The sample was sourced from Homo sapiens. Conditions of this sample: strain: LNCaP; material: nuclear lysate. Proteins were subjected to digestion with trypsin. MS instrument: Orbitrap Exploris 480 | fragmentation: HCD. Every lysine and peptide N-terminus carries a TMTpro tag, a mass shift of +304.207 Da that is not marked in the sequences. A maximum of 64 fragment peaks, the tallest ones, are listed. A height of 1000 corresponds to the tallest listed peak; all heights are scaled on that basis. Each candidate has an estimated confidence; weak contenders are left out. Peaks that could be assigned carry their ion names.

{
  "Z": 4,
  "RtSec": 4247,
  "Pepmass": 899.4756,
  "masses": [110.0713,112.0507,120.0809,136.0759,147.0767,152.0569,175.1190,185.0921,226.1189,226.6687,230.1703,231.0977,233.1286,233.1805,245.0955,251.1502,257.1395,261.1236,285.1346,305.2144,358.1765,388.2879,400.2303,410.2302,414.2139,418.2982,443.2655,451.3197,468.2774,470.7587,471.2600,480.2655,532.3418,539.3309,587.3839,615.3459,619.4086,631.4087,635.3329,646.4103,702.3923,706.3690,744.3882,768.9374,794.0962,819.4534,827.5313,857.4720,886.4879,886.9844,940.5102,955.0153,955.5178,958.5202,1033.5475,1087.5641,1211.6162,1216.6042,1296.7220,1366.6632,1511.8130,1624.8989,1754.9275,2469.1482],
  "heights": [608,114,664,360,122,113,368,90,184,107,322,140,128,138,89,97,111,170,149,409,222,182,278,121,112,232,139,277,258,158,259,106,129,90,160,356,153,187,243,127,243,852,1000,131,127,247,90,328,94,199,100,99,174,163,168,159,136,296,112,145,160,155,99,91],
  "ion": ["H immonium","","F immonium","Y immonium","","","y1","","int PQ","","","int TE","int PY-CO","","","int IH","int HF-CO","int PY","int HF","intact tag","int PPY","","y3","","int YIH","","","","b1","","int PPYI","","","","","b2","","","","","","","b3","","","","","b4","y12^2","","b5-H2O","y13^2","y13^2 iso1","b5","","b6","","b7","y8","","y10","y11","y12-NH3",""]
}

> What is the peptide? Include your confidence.
1) YFEITEEPPYIHFLNTFTSKEPQR [very high]

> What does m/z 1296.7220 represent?
The peak at m/z 1296.7220 is assigned to y8, which represents the last 8 residues (FTSKEPQR), charge 1+.